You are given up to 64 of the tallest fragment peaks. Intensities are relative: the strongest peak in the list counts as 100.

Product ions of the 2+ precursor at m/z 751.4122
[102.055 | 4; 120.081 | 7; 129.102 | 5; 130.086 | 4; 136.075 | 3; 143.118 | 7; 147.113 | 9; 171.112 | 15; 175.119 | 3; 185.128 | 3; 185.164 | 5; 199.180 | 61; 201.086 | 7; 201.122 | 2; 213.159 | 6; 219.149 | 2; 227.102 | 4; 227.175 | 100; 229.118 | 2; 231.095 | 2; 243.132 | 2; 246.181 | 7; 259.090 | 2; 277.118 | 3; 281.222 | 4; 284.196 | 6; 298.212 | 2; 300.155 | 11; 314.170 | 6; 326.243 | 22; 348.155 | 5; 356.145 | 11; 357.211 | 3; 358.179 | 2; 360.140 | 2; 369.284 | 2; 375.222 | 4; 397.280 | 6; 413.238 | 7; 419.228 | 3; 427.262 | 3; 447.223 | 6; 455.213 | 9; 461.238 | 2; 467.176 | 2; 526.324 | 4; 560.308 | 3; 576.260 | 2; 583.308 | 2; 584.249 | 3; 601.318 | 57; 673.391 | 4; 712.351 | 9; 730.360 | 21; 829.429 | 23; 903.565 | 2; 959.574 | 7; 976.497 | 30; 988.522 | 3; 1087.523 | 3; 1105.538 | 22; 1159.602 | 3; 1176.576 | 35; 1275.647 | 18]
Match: LLVAEFVEPEEVK
P(correct): 0.99
Elemental formula: C70H112N14O22
Matched intensity: 90%
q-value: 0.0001
Protein: SAP domain-containing protein (AXG93_4363s1020, A0A176W2N2)
Residues: 620-632
Residues the ladder does not order: P9-E10
Fragment matches: [(147.113, "y(1)"), (246.181, "y(2)"), (375.222, "y(3)"), (601.318, "y(5)"), (730.360, "y(6)"), (829.429, "y(7)"), (976.497, "y(8)"), (1105.538, "y(9)"), (1176.576, "y(10)"), (1275.647, "y(11)"), (227.175, "b(2)"), (326.243, "b(3)"), (397.280, "b(4)"), (526.324, "b(5)"), (673.391, "b(6)"), (129.102, "y(1)-H2O"), (130.086, "y(1)-NH3"), (357.211, "y(3)-H2O"), (583.308, "y(5)-H2O"), (712.351, "y(6)-H2O"), (1087.523, "y(9)-H2O"), (199.180, "a(2)"), (369.284, "a(4)"), (143.118, "internal-VA-CO"), (171.112, "internal-VA"), (185.164, "internal-LV-CO"), (201.086, "internal-AE"), (201.122, "internal-VE-CO"), (213.159, "internal-LV"), (227.102, "internal-EP"), (229.118, "internal-VE"), (231.095, "internal-EE-CO"), (259.090, "internal-EE"), (277.118, "internal-EF"), (284.196, "internal-LVA"), (300.155, "internal-VAE"), (348.155, "internal-AEF"), (356.145, "internal-EPE"), (413.238, "internal-LVAE"), (447.223, "internal-VAEF"), (455.213, "internal-VEPE"), (102.055, "imm E"), (120.081, "imm F")]

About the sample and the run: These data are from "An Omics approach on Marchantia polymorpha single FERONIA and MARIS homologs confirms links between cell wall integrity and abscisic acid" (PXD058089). Sample organism: Marchantia polymorpha. Sample conditions: run type: fraction series; material: thallus with rhizoids; pooled conditions: Tak-1, Tak-2, Mpfer-1, Mpmri-1; extract: strong cation exchange fractionation; fraction: SCX fraction 5. Digestion was done with trypsin. Mass spectrometer: Q Exactive Plus. Fragmentation method: HCD.